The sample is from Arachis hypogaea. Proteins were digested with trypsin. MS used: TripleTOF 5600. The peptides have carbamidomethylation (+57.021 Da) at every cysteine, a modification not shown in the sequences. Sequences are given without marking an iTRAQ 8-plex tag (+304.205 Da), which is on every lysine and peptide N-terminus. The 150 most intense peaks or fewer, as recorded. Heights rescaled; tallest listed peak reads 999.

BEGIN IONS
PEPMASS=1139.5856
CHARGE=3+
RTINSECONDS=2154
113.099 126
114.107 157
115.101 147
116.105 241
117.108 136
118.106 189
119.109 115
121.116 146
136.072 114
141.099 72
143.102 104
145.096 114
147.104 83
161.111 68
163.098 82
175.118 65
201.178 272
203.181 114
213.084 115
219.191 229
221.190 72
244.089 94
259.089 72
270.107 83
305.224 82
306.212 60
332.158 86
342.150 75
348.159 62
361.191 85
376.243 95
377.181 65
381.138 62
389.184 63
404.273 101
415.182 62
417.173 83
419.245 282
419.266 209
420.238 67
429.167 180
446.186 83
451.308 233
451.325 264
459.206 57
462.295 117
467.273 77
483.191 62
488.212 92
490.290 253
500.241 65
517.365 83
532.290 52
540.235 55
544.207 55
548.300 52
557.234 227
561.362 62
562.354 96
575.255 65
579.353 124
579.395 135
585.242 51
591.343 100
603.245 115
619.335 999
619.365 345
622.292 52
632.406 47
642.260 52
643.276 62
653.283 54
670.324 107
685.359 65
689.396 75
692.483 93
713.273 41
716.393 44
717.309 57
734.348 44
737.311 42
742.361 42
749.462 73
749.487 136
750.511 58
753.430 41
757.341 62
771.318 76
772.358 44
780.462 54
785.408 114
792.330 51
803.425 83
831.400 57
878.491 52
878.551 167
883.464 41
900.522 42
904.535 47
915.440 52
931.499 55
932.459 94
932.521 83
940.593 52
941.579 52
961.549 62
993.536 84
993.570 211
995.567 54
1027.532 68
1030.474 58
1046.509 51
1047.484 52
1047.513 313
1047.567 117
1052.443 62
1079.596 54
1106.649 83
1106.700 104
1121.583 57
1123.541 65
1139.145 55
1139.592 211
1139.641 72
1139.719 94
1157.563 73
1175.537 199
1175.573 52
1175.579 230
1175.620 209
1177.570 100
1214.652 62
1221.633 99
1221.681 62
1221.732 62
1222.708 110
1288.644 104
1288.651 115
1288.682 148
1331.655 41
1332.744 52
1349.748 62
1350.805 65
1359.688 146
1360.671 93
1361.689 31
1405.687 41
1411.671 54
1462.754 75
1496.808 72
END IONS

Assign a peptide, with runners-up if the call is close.
NAEPSEDQIAYEGPDFQDLDEGLQK (99%)

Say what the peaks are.
ion	m/z
y1	451.325
y4	749.487
y6	993.536
y7	1106.649
y8	1221.681
y9	1349.748
y10	1496.808
y13²⁺	883.464
y17²⁺	1121.583
b1	419.266
b2	490.290
b3	619.335
b4	716.393
b5	803.425
b6	932.459
b7	1047.513
b8	1175.537
b9	1288.644
b10	1359.688
y2-NH3	562.354
b5-H2O	785.408
b6-NH3	915.440
b7-NH3	1030.474
b8-H2O	1157.563
a2	462.295
a3	591.343
int(PSED)	429.167
int(PDFQD)	603.245
reporter	114.107
reporter	115.101
reporter	116.105
reporter	117.108
reporter	118.106
reporter	119.109
reporter	121.116

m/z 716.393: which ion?
It is b4 at m/z 716.393: the first 4 residues (NAEP), charge 1+.

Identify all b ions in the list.
b1, b2, b3, b4, b5, b6, b7, b8, b9 and b10.

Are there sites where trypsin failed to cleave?
Zero.

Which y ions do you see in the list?
y1, y4, y6, y7, y8, y9, y10, y13 and y17.